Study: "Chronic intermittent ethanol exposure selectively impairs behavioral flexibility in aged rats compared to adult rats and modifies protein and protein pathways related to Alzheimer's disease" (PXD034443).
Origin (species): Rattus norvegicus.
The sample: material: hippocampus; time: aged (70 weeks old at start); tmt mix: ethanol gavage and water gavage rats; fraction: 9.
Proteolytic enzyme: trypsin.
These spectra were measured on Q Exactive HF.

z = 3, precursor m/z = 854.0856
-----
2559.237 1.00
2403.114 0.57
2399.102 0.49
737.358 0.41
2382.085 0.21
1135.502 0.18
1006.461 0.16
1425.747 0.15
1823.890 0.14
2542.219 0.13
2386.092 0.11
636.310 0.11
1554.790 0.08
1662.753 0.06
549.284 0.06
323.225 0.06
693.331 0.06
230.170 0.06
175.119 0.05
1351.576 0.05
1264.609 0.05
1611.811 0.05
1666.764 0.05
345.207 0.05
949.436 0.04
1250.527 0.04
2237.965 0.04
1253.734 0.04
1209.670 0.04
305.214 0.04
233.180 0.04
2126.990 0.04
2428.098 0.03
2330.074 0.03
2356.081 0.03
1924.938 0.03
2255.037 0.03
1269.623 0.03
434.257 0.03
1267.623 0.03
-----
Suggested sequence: [TMTpro]-EDNNK[TMTpro]TDEGPDTPSYNR
Reliability: 99%
Alternatives: none
Modifications: a TMTpro tag on the N-terminus and a TMTpro tag on K5
Precursor mass error: +0.6 ppm
Intensity explained: 35%
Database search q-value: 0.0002
Fragment ions:
737.358,y6
1135.502,y10
1006.461,y9
1425.747,b7
1823.890,b11
636.310,y5
1554.790,b8
549.284,b2
175.119,y1
1351.576,y12
1611.811,b9
949.436,y8
1250.527,y11
1209.670,b5
305.214,intact tag
2126.990,y16
1924.938,b12
434.257,b1